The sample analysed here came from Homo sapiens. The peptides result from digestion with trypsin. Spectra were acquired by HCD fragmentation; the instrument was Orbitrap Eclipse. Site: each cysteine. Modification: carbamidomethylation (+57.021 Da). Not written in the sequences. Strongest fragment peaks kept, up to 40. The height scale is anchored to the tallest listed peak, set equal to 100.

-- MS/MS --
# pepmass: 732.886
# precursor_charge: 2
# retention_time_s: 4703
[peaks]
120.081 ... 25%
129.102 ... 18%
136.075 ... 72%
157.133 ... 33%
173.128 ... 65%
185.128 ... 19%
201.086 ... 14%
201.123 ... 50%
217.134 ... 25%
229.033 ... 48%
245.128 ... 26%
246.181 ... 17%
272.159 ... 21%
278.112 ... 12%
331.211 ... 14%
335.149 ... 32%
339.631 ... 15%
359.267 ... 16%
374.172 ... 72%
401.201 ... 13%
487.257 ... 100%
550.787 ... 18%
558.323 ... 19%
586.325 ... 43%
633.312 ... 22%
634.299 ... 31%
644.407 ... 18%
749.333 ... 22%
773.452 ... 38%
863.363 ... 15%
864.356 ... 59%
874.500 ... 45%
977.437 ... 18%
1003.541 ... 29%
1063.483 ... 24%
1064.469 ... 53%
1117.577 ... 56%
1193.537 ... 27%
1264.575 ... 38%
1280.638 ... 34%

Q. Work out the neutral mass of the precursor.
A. Evaluating 2 × (m/z − 1.00728) gives 1463.757 Da.

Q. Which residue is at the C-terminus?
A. R, arginine.

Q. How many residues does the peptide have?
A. 13 residues.

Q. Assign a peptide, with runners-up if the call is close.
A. ALYNETESLLVGR
Match confidence: high
Other candidates: nothing close

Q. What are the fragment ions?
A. 136.075 -> imm. Y, 1117.577 -> y10, 874.500 -> y8, 773.452 -> y7, 1280.638 -> y11, 157.133 -> a2, 1003.541 -> y9, 185.128 -> b2, 644.407 -> y6, 550.787 -> y10-NH3^2, 331.211 -> y3
Likely interfering peptide: SLAESIDDALNCR (2+), giving 201.123 -> b2, 272.159 -> b3, 335.149 -> y2, 401.201 -> b4, 633.312 -> y5, 863.363 -> y7, 1063.483 -> y9